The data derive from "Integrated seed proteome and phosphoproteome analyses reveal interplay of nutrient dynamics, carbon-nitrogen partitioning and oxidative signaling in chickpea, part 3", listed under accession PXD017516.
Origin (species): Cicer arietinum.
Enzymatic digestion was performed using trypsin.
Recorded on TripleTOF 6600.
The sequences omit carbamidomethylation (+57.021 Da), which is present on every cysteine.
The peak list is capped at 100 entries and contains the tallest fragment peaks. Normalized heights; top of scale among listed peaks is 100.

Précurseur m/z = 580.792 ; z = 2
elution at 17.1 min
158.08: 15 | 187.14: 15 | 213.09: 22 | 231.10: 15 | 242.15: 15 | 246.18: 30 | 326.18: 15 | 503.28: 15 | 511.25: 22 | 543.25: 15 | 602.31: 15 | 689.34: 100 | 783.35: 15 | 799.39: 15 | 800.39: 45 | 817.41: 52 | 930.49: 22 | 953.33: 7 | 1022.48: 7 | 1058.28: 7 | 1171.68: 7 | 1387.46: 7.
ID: ETIQGEEQVK - 99%
PTMs: none | Chemical formula: C48H81N13O20 | Calculated mass: 1159.5721 Da | Share of listed intensity explained: 54% | Backbone bonds with an ion: 4 of 9 | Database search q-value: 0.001 | Organism: Cicer arietinum | Neutral mass: 1159.569 Da
Explained peaks:
ion	m/z
b2-H2O	213.09
b2	231.10
int(IQ)	242.15
y2	246.18
y4	503.28
b5-H2O	511.25
y6	689.34
y7-H2O	799.39
y8	930.49